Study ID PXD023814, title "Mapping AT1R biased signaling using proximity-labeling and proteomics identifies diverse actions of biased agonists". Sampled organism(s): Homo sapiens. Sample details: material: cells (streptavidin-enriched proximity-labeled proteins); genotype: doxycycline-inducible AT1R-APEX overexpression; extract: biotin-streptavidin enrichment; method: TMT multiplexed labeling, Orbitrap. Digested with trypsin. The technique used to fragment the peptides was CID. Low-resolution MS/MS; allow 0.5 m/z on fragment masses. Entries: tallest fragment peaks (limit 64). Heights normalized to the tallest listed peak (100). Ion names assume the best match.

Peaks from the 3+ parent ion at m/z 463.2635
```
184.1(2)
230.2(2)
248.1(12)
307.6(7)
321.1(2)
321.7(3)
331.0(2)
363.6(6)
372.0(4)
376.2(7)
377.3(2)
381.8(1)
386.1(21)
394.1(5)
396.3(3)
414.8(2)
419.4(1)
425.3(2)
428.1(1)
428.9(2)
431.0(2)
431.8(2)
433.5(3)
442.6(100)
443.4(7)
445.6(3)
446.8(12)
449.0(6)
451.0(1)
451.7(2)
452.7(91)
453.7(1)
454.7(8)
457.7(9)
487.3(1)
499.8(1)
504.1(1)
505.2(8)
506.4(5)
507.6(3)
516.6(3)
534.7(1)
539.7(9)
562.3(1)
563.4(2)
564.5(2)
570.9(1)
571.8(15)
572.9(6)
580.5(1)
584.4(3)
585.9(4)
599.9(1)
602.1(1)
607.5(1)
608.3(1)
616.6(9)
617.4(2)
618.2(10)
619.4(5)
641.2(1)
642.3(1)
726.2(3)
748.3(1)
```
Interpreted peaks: 376.2 -> y1, 386.1 -> y4 2+, 618.2 -> b3, 442.6 -> y5 2+ or b5 2+, 619.4 -> b3 isotope
Candidates: {"[TMT6plex]-M[Oxidation]QLQHEK[TMT6plex]": 0.75}
Observed mass: 1386.769 Da